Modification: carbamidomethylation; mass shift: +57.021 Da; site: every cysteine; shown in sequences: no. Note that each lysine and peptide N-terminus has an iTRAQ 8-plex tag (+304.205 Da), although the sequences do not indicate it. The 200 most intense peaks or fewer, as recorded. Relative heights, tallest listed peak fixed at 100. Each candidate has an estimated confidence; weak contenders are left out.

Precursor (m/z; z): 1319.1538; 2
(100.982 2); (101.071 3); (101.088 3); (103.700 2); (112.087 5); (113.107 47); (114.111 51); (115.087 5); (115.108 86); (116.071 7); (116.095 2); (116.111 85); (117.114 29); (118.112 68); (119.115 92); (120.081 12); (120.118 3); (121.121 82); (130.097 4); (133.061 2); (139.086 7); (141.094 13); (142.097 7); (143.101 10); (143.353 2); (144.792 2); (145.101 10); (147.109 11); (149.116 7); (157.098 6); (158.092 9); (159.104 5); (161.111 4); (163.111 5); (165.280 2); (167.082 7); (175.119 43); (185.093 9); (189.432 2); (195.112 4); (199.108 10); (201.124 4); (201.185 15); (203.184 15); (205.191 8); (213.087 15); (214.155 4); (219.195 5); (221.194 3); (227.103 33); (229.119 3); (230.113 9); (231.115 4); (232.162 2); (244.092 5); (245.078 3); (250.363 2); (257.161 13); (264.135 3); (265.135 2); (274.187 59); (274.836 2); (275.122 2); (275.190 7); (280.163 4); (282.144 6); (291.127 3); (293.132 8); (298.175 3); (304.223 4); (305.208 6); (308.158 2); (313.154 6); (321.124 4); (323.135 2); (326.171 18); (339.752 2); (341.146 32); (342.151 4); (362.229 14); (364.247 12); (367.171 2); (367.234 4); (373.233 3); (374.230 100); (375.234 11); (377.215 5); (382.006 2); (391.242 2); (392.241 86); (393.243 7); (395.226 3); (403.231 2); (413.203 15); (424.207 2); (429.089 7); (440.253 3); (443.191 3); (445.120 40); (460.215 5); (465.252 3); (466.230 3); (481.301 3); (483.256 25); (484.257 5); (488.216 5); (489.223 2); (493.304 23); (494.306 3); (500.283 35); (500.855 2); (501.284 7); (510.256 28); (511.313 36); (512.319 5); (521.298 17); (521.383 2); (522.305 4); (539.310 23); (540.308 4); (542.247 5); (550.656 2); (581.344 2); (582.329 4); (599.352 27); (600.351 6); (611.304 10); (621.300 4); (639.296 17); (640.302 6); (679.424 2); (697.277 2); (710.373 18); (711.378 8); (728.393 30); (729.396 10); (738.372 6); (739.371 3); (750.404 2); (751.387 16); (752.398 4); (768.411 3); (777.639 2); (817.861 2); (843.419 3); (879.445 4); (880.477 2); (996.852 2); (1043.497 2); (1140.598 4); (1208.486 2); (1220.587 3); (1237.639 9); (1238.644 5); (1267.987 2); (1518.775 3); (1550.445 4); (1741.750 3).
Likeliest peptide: SFPDQFSTGEPPSLDEVPEVR (99%)
Modified residues: only the fixed ones
Molecular formula: C110[13C]7H177N28[15N]O40
Calculated monoisotopic mass: 2636.2913 Da
Protein: Carboxypeptidase D (Cpd, Q9JHW1)
Neutral mass: 2636.293 Da
Order not fixed by the main ion series: P3-D4, F6-E10, P12-L14
Marked peaks:
119.115: tag reporter
115.108: tag reporter
392.241: b1
116.111: tag reporter
121.121: tag reporter
118.112: tag reporter
274.187: y2
114.111: tag reporter
113.107: tag reporter
175.119: y1
511.313: a2
500.283: y4
227.103: EP internal
341.146: PDQ internal
728.393: y6
117.114: tag reporter
510.256: PPSLD internal
599.352: y5
483.256: y4-NH3
539.310: b2
326.171: EVP internal
710.373: y6-H2O
639.296: PPSLDE internal
521.298: b2-H2O
751.387: b4
213.087: PD internal
413.203: PSLD internal
257.161: y2-NH3
364.247: a1
199.108: EP-CO internal
729.396: y6 M+1
158.092: y1-NH3
185.093: PS internal
1237.639: y11
711.378: y6-H2O M+1
275.190: y2 M+1
501.284: y4 M+1
393.243: b1 M+1
167.082: PS-H2O internal
600.351: y5 M+1
305.208: intact tag
157.098: PS-CO internal
282.144: PPS internal
640.302: PPSLDE internal M+1
244.092: DQ internal
488.216: FPDQ internal
484.257: y4-NH3 M+1
112.087: R-NH3 immonium
542.247: PSLDE internal
512.319: a2 M+1
1238.644: y11 M+1
342.151: PDQ internal M+1
201.124: SL internal
879.445: b5
540.308: b2 M+1
195.112: PP internal
752.398: b4 M+1
1140.598: y10
280.163: PSL-H2O internal
582.329: y5-NH3
522.305: b2-H2O M+1
395.226: PPSL internal
120.118: tag reporter
843.419: y7
229.119: LD internal
264.135: PPS-H2O internal
245.078: DE internal
1220.587: y11-NH3
101.071: Q immonium
298.175: PSL internal
581.344: y5-H2O
403.231: y3
489.223: FPDQ internal M+1
308.158: EVP-H2O internal

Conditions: The sample under study is from Rattus rattus. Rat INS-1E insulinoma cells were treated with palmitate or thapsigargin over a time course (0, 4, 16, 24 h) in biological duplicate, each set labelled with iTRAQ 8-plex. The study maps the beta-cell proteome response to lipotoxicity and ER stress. Experimental condition: material: INS-1E insulinoma cells; strain: INS-1E. The digesting enzyme was trypsin. MS/MS on LTQ Orbitrap Velos, fragmentation by HCD.